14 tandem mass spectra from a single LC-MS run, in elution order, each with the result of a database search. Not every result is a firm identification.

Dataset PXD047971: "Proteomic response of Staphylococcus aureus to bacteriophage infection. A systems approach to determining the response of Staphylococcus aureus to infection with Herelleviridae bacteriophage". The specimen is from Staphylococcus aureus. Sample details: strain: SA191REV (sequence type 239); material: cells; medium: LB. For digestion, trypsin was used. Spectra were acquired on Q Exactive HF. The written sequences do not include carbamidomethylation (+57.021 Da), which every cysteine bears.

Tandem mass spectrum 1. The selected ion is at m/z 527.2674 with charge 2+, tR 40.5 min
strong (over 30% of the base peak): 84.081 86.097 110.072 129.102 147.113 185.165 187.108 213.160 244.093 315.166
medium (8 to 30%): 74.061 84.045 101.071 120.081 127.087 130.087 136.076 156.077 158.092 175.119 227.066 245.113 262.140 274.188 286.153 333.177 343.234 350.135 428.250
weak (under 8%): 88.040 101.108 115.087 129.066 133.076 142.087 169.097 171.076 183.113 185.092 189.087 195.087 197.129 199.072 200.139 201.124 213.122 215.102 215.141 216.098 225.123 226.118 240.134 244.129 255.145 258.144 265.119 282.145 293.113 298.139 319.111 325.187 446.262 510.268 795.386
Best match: KEAYDLADK via the M+1 peak
Certainty: confident, 99%
PTMs: none
Measured neutral mass: 1052.520 Da (M+1 peak)
Fragment assignments: [(84.05, "immonium E-H2O"), (84.08, "immonium K-NH3"), (86.10, "immonium L/I"), (88.04, "immonium D"), (101.11, "a1"), (129.10, "y1-H2O"), (130.09, "y1-NH3"), (136.08, "immonium Y"), (147.11, "y1"), (240.13, "b2-H2O"), (244.13, "y2-H2O"), (245.11, "y2-NH3"), (258.14, "b2"), (262.14, "y2"), (315.17, "y3-H2O"), (333.18, "y3"), (350.14, "int(AYD)"), (428.25, "y4-H2O"), (446.26, "y4"), (795.39, "y7")]

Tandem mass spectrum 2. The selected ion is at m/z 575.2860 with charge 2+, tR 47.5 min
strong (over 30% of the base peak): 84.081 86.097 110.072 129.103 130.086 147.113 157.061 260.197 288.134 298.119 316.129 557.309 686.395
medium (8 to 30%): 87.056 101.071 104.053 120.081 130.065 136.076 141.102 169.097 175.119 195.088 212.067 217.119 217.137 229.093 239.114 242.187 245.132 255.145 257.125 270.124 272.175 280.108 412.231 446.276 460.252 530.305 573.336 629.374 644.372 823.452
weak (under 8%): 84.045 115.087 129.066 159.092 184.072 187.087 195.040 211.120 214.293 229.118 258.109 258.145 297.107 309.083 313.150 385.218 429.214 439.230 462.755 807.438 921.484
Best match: NNNYAISTPR
Certainty: fairly confident, 95%
PTMs: none
Precursor mass error: +0.0 ppm
Protein: Pyruvate dehydrogenase E1 component subunit alpha (pdhA, P60089)
Protein's organism: Staphylococcus aureus
Measured neutral mass: 1148.557 Da
Fragment assignments: [(86.10, "immonium L/I"), (87.06, "a1"), (136.08, "immonium Y"), (175.12, "y1"), (212.07, "b2-NH3"), (229.09, "b2"), (255.15, "y2-NH3"), (272.18, "y2"), (460.25, "y4"), (573.34, "y5"), (644.37, "y6"), (807.44, "y7"), (921.48, "y8")]

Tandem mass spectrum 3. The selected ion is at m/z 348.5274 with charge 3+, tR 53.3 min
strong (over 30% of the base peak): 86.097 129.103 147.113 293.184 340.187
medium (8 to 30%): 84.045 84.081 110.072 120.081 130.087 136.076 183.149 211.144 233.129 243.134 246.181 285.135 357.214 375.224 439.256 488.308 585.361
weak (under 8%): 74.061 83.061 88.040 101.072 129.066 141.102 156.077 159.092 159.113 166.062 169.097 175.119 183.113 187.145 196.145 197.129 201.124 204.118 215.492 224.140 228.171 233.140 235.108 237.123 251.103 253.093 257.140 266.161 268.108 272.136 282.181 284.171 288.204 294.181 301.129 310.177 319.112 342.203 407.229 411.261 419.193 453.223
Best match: FHPALAPYK
Certainty: fairly confident, 95%
PTMs: none
Precursor mass error: +0.4 ppm
Protein: Glycine--tRNA ligase (glyQS, P67034)
Protein's organism: Staphylococcus aureus
Measured neutral mass: 1042.560 Da
Fragment assignments: [(74.06, "y1(2+)"), (84.08, "immonium K-NH3"), (86.10, "immonium L/I"), (110.07, "immonium H"), (120.08, "immonium F"), (129.10, "y1-H2O"), (130.09, "y1-NH3"), (136.08, "immonium Y"), (147.11, "y1"), (204.12, "y3(2+)"), (257.14, "a2"), (282.18, "int(PAL)"), (285.14, "b2"), (310.18, "y2"), (407.23, "y3"), (453.22, "b4")]

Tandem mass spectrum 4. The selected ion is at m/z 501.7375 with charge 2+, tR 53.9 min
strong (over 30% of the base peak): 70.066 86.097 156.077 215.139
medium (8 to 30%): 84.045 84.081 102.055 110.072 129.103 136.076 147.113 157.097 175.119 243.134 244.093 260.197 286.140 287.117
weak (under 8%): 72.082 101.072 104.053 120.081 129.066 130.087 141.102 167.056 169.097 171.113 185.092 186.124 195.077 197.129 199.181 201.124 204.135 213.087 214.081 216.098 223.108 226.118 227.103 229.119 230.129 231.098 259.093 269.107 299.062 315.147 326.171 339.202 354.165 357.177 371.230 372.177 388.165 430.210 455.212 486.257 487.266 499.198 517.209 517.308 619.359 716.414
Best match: LEEIETMH via the M+1 peak
Certainty: confident, 99%
PTMs: none
Measured neutral mass: 1001.460 Da (M+1 peak)
Fragment assignments: [(84.05, "immonium E-H2O"), (86.10, "immonium L/I"), (102.06, "immonium E"), (104.05, "immonium M"), (110.07, "immonium H"), (156.08, "y1"), (213.09, "int(ET-H2O)"), (215.14, "a2"), (231.10, "int(ET)"), (243.13, "b2"), (259.09, "int(EE)"), (269.11, "y2-H2O"), (287.12, "y2"), (354.17, "b3-H2O"), (372.18, "b3"), (388.17, "y3"), (499.20, "y4-H2O"), (517.21, "y4")]

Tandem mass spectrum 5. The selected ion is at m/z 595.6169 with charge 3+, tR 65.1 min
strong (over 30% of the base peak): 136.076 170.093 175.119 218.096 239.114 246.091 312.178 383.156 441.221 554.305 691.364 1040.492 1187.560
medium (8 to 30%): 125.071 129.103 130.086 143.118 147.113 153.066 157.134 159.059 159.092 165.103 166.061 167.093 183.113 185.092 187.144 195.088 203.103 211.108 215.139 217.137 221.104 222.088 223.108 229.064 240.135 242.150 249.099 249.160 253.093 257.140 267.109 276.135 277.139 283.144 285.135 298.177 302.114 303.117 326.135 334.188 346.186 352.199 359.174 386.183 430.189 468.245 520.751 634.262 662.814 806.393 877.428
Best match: NMLTHFYADHIEHR via the M+1 peak
Certainty: confident, 99%
PTMs: none
Measured neutral mass: 1783.829 Da (M+1 peak)
Fragment assignments: [(136.08, "immonium Y"), (175.12, "y1"), (187.14, "int(LT-CO)"), (215.14, "int(LT)"), (218.10, "a2"), (221.10, "int(TH-H2O)"), (229.06, "b2-NH3"), (239.11, "int(TH)"), (246.09, "b2"), (249.10, "int(EH-H2O)"), (253.09, "int(DH)"), (257.14, "int(HF-CO)"), (267.11, "int(EH)"), (285.14, "int(HF)"), (312.18, "y2"), (334.19, "int(LTH-H2O)"), (346.19, "y5(2+)"), (352.20, "int(LTH)"), (359.17, "b3"), (386.18, "int(THF)"), (441.22, "y3"), (520.75, "y8(2+)"), (554.31, "y4"), (662.81, "y10(2+)"), (691.36, "y5"), (806.39, "y6"), (877.43, "y7"), (1040.49, "y8"), (1187.56, "y9")]

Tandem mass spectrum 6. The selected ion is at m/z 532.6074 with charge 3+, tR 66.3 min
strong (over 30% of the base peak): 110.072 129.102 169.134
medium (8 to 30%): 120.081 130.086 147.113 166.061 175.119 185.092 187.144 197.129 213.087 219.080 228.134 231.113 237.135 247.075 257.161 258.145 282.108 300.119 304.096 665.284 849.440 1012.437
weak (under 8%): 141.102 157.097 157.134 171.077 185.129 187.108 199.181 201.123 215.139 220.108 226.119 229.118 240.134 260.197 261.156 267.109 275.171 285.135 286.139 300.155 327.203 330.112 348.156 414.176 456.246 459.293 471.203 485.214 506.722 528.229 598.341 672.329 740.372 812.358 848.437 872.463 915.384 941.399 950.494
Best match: PVPDSVEHFEALQK
Certainty: fairly confident, 90%
PTMs: none
Precursor mass error: +0.8 ppm
Protein: Dihydroorotase (pyrC, P65905)
Protein's organism: Staphylococcus aureus
Measured neutral mass: 1594.800 Da
Fragment assignments: [(110.07, "immonium H"), (120.08, "immonium F"), (129.10, "y1-H2O"), (130.09, "y1-NH3"), (147.11, "y1"), (169.13, "a2"), (197.13, "b2"), (257.16, "y2-H2O"), (258.15, "y2-NH3"), (275.17, "y2"), (282.11, "int(PDS-H2O)"), (300.12, "int(PDS)"), (348.16, "int(FEA)"), (414.18, "int(EHF)"), (459.29, "y4"), (485.21, "int(HFEA)"), (528.23, "int(PDSVE)"), (665.28, "int(PDSVEH)"), (872.46, "y7")]

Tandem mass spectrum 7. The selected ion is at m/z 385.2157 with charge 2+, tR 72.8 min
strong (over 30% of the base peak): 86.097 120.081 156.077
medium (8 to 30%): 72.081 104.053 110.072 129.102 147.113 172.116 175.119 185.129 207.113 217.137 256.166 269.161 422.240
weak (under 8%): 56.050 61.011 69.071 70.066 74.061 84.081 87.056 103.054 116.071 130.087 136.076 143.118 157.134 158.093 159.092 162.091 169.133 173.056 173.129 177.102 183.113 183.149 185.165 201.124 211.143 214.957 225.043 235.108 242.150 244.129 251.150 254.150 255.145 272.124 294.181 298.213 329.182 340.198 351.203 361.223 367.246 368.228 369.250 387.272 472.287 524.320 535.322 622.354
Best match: FSIAGFK
Certainty: fairly confident, 90%
PTMs: none
Precursor mass error: -0.2 ppm
Measured neutral mass: 768.417 Da
Fragment assignments: [(84.08, "immonium K-NH3"), (86.10, "immonium L/I"), (120.08, "immonium F"), (129.10, "y1-H2O"), (130.09, "y1-NH3"), (147.11, "y1"), (157.13, "int(IA-CO)"), (173.13, "int(SI-CO)"), (183.11, "int(SI-H2O)"), (185.13, "int(IA)"), (201.12, "int(SI)"), (207.11, "a2"), (235.11, "b2"), (242.15, "int(IAG)"), (294.18, "y2"), (329.18, "int(SIAG)"), (351.20, "y3"), (422.24, "y4"), (535.32, "y5"), (622.35, "y6")]

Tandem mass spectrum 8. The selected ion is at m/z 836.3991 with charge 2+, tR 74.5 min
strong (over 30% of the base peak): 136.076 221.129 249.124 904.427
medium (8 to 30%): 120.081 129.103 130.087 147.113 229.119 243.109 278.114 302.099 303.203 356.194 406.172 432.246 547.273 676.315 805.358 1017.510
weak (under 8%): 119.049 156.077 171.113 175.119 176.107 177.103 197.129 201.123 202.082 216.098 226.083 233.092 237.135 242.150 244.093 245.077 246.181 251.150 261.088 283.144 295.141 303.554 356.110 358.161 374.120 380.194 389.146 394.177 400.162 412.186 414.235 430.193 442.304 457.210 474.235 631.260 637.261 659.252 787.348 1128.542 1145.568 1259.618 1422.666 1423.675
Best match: TFYNQLVEEDEGVK via the M+1 peak
Certainty: confident, 99%
PTMs: none
Measured neutral mass: 1670.784 Da (M+1 peak)
Fragment assignments: [(120.08, "immonium F"), (129.10, "y1-H2O"), (130.09, "y1-NH3"), (136.08, "immonium Y"), (147.11, "y1"), (201.12, "int(VE-CO)"), (221.13, "a2"), (229.12, "int(VE)"), (242.15, "int(QL)"), (243.11, "int(NQ)"), (245.08, "int(ED)"), (246.18, "y2"), (249.12, "b2"), (278.11, "int(YN)"), (302.10, "int(DEG)"), (303.20, "y3"), (356.11, "int(EED-H2O)"), (356.19, "int(NQL)"), (358.16, "int(VEE)"), (374.12, "int(EED)"), (394.18, "b3-H2O"), (406.17, "int(YNQ)"), (412.19, "b3"), (414.24, "y4-H2O"), (432.25, "y4"), (547.27, "y5"), (637.26, "b5-NH3"), (676.32, "y6"), (787.35, "y7-H2O"), (805.36, "y7"), (904.43, "y8"), (1017.51, "y9"), (1128.54, "y10-NH3"), (1145.57, "y10"), (1259.62, "y11"), (1422.67, "y12"), (1423.68, "y12 isotope")]

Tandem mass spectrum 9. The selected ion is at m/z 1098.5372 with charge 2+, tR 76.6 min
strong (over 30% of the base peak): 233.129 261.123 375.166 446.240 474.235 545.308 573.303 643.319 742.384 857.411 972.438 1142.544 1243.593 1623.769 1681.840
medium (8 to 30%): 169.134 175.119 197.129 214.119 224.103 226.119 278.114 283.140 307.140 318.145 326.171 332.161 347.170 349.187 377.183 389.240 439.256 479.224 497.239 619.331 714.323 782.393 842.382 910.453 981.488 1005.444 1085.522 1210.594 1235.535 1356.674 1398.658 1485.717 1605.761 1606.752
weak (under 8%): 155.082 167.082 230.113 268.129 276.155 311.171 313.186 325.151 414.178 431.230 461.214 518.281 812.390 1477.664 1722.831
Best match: PYGGVVPQGMTQAQYTELEK
Certainty: confident, 99%
PTMs: none
Precursor mass error: +1.4 ppm
Measured neutral mass: 2195.060 Da
Fragment assignments: [(214.12, "int(GGV)"), (233.13, "a2"), (261.12, "b2"), (276.16, "y2"), (278.11, "int(YGG)"), (283.14, "int(PQG)"), (313.19, "int(GGVV)"), (318.15, "b3"), (347.17, "a4"), (375.17, "b4"), (377.18, "int(YGGV)"), (389.24, "y3"), (414.18, "int(PQGM)"), (446.24, "a5"), (474.24, "b5"), (518.28, "y4"), (545.31, "a6"), (573.30, "b6"), (619.33, "y5"), (782.39, "y6"), (812.39, "y14(2+)"), (910.45, "y7"), (981.49, "y8"), (1210.59, "y10"), (1398.66, "y12"), (1605.76, "y14-H2O"), (1606.75, "y14-NH3"), (1623.77, "y14"), (1722.83, "y15")]

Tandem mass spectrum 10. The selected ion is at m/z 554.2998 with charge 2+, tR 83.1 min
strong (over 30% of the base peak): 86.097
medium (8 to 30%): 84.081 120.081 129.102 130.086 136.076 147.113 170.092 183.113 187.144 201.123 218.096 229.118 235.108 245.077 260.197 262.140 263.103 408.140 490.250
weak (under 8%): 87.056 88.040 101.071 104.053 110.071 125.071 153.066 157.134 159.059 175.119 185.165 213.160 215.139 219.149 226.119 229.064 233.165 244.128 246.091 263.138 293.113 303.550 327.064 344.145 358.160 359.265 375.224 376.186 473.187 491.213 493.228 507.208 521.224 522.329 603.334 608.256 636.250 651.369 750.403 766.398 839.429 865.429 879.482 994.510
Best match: IDLDEYVLK
Certainty: confident, 99%
PTMs: none
Precursor mass error: -0.8 ppm
Measured neutral mass: 1106.585 Da
Fragment assignments: [(84.08, "immonium K-NH3"), (86.10, "immonium L/I"), (88.04, "immonium D"), (129.10, "y1-H2O"), (130.09, "y1-NH3"), (136.08, "immonium Y"), (147.11, "y1"), (201.12, "a2"), (229.12, "b2"), (260.20, "y2"), (344.15, "int(DLD)"), (358.16, "int(LDE)"), (359.27, "y3"), (408.14, "int(DEY)"), (473.19, "int(DLDE)"), (507.21, "int(DEYV)"), (521.22, "int(LDEY)"), (522.33, "y4"), (651.37, "y5"), (766.40, "y6"), (879.48, "y7"), (994.51, "y8")]

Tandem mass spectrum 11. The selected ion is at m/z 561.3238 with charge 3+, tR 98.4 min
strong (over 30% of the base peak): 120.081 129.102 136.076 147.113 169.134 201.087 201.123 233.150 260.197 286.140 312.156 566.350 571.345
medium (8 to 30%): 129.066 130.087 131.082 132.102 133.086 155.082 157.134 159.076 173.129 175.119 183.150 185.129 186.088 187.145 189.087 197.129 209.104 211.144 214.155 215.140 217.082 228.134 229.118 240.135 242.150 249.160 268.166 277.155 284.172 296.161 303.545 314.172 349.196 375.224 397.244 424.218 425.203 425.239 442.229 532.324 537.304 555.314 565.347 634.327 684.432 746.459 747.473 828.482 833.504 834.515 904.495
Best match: QIAELLNAGSLPVDLK via the M+1 peak
Certainty: confident, 99%
PTMs: none
Measured neutral mass: 1680.950 Da (M+1 peak)
Fragment assignments: [(129.10, "y1-H2O"), (130.09, "y1-NH3"), (147.11, "y1"), (214.16, "a2"), (242.15, "b2"), (260.20, "y2"), (296.16, "b3-NH3"), (312.16, "int(PVD)"), (314.17, "int(IAE)"), (375.22, "y3"), (397.24, "int(SLPV)"), (424.22, "b4-H2O"), (425.20, "b4-NH3"), (425.24, "int(LPVD)"), (442.23, "b4"), (537.30, "b5-H2O"), (555.31, "b5"), (571.35, "y5"), (684.43, "y6"), (828.48, "y8")]

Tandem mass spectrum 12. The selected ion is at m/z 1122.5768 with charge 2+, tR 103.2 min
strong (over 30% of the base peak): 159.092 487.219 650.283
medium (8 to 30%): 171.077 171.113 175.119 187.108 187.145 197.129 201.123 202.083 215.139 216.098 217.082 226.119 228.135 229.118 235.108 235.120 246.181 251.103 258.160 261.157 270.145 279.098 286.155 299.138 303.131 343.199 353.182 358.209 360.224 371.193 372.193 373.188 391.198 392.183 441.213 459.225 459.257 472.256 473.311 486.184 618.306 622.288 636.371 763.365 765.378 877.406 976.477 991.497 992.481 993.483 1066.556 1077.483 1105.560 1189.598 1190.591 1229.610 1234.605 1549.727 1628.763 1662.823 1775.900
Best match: ISSLTLGLVDTNTYFIENDK via the M+1 peak
Certainty: tentative, 60%
Measured neutral mass: 2243.139 Da (M+1 peak)
Fragment assignments: [(201.12, "b2"), (270.15, "b3-H2O"), (487.22, "y4-H2O"), (618.31, "y5"), (765.38, "y6"), (1628.76, "y14")]

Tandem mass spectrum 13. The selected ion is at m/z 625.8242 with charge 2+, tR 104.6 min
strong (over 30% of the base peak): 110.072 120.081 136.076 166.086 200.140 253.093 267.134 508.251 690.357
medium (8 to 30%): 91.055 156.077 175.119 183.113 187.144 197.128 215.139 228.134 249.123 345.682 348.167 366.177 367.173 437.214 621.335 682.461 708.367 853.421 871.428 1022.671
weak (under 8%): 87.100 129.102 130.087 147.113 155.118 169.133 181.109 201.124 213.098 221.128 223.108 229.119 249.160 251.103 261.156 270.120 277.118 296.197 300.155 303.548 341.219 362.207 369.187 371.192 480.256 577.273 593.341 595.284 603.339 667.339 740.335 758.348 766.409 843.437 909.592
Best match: HDLAALSYLTF
Certainty: confident, 99%
PTMs: none
Precursor mass error: -0.4 ppm
Measured neutral mass: 1249.634 Da
Fragment assignments: [(110.07, "immonium H"), (120.08, "immonium F"), (136.08, "immonium Y"), (166.09, "y1"), (183.11, "int(LS-H2O)"), (187.14, "int(LT-CO)"), (197.13, "int(LT-H2O)"), (201.12, "int(LS)"), (215.14, "int(LT)"), (223.11, "int(SY-CO)"), (229.12, "int(DL)"), (249.12, "y2-H2O"), (251.10, "int(SY)"), (253.09, "b2"), (267.13, "y2"), (300.16, "int(DLA)"), (345.68, "b7-H2O(2+)"), (348.17, "b3-H2O"), (362.21, "y3-H2O"), (366.18, "b3"), (371.19, "int(DLAA)"), (437.21, "b4"), (480.26, "a5"), (508.25, "b5"), (593.34, "a6"), (621.34, "b6"), (690.36, "b7-H2O"), (708.37, "b7"), (843.44, "a8"), (853.42, "b8-H2O"), (871.43, "b8")]

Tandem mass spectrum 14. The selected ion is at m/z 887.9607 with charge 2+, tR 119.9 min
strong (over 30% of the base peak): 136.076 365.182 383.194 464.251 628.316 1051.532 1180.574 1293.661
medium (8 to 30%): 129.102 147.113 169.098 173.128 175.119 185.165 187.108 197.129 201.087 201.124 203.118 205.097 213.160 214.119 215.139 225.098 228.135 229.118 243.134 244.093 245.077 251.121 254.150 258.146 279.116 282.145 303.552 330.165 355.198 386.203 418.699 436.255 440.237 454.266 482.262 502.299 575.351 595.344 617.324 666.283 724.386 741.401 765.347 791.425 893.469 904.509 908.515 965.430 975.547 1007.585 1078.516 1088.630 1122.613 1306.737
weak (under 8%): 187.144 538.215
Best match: EGLT[Dehydrated]VLEYFISTHGAR
Certainty: tentative, 45%
Competing matches: E[Dehydrated]GLTVLEYFISTHGAR [tentative, 40%]
Measured neutral mass: 1773.907 Da
Fragment assignments (best match): [(136.08, "immonium Y"), (173.13, "int(IS-CO)"), (175.12, "y1"), (185.17, "int(VL-CO)"), (197.13, "int(LT[Dehydrated])"), (201.12, "int(IS)"), (213.16, "int(VL)"), (215.14, "int(LE-CO)"), (243.13, "int(LE)"), (254.15, "int(GLT[Dehydrated])"), (282.15, "b3-H2O"), (355.20, "a4"), (365.18, "b4-H2O"), (383.19, "b4"), (440.24, "y4"), (454.27, "a5"), (464.25, "b5-H2O"), (482.26, "b5"), (595.34, "b6"), (628.32, "y6"), (724.39, "b7"), (741.40, "y7"), (1051.53, "y9"), (1180.57, "y10"), (1293.66, "y11")]